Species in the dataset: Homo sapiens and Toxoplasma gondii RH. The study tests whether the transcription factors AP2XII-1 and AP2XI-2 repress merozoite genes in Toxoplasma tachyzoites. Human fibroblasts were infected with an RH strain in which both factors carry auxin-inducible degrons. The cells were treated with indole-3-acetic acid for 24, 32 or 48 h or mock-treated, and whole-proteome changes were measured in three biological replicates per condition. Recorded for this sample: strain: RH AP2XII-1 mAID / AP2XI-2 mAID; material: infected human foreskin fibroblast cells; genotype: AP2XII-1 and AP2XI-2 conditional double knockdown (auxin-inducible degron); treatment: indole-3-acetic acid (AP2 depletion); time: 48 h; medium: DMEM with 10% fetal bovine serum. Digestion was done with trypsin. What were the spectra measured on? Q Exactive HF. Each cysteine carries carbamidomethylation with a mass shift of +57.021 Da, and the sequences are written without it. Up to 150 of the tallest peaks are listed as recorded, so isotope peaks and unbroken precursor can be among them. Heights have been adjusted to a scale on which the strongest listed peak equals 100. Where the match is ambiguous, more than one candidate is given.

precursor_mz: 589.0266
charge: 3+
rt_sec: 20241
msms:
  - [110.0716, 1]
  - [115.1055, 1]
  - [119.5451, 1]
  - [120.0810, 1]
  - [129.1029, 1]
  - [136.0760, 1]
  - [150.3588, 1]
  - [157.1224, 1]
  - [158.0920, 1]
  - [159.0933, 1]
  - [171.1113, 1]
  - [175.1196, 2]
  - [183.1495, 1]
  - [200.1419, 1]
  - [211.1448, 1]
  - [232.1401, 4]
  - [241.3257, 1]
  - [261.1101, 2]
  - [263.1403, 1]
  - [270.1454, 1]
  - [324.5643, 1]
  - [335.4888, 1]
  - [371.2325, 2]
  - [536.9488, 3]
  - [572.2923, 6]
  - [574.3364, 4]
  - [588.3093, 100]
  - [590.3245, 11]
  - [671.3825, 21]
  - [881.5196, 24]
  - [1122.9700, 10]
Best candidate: SGLLLSSLLPLPLSQAR
Conf.: fairly high
Monoisotopic mass: 1764.0509 Da | Cleavages seen: 5 of 16 | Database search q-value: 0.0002 | Protein match: WD domain, G-beta repeat-containing protein (BN1205_100150, B6K9H0) | Position in protein: 705-721 | Neutral mass: 1764.058 Da | Residues the ladder does not order: S1-L4, L5-L9, P10-L11, L13-A16
Identified fragments: 175.1196 y1+, 574.3364 y5+, 671.3825 y6+, 881.5196 y8+, 371.2325 b4+, 158.0920 y1-NH3+, 183.1495 internal LP-CO, 211.1448 internal LP